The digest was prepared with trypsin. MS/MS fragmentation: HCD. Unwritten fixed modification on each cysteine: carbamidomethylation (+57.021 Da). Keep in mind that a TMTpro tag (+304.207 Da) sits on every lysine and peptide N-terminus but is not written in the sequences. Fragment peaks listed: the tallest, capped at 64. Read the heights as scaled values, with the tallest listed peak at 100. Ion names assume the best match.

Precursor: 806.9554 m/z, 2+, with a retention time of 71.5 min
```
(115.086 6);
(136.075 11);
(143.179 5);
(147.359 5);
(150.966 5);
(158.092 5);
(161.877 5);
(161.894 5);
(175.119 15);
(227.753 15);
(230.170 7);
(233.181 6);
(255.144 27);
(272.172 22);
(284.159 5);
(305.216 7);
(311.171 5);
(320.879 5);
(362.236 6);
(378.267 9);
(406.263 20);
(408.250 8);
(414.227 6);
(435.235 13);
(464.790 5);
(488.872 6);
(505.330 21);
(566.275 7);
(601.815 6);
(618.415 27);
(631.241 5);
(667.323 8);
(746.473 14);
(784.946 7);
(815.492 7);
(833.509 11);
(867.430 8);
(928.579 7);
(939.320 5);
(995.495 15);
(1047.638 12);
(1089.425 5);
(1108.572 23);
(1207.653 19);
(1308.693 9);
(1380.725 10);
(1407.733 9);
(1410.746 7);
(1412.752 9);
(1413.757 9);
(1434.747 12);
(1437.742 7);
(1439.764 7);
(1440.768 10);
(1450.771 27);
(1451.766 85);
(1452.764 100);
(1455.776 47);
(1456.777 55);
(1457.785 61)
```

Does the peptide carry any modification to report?
None to report.

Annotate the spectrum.
* 175.12 = y1 +R
* 272.17 = y2 +P
* 435.24 = y3 +Y
* 566.28 = y4 +M
* 667.32 = y5 +T
* 995.50 = y8 +QSL
* 1207.65 = y10 +VI
* 406.26 = b1 +T
* 505.33 = b2 +V
* 618.42 = b3 +I
* 746.47 = b4 +Q
* 833.51 = b5 +S
* 1047.64 = b7 +LT
* 158.09 = y1-NH3
* 255.14 = y2-NH3
* 815.49 = b5-H2O
* 928.58 = b6-H2O
* 378.27 = a1
* 136.08 = immonium Y
* 305.22 = cleaved tag

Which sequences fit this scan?
* TVIQSLTMYPR (confident)

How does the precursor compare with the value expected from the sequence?
m/z calculated: 806.9562. Resulting error: -1.0 ppm.

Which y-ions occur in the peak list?
y1, y2, y3, y4, y5, y8 and y10.

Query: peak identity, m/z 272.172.
The ion y2 accounts for m/z 272.172: the last 2 residues (PR), charge 1+.